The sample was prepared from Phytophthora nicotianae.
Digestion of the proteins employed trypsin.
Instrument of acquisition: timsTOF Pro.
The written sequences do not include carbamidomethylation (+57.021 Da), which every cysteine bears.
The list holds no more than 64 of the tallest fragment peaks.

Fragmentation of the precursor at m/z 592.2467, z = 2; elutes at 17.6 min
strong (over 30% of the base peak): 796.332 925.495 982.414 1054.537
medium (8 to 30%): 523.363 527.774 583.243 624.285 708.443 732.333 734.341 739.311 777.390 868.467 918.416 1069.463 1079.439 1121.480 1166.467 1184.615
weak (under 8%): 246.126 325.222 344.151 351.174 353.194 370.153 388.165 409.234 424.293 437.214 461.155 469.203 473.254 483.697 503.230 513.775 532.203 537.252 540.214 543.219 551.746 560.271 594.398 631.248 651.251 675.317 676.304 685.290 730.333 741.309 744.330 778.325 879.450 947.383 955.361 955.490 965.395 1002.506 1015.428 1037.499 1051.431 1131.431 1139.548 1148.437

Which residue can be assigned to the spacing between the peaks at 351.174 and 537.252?
The two peaks differ by 186.078; this matches tryptophan (W), residue mass 186.079.

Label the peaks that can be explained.
351.174 [y3], 537.252 [y4], 624.285 [y5], 739.311 [y6], 796.332 [y7], 982.414 [y8], 388.165 [b3], 473.254 [y4-64], 675.317 [y6-64], 732.333 [y7-64], 778.325 [y7-18], 918.416 [y8-64], 965.395 [y8-17], 1051.431 [y9-18], 583.243 [precursor-18(2+)]

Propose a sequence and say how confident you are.
1. NSWGDSWGM(+15.99)K | high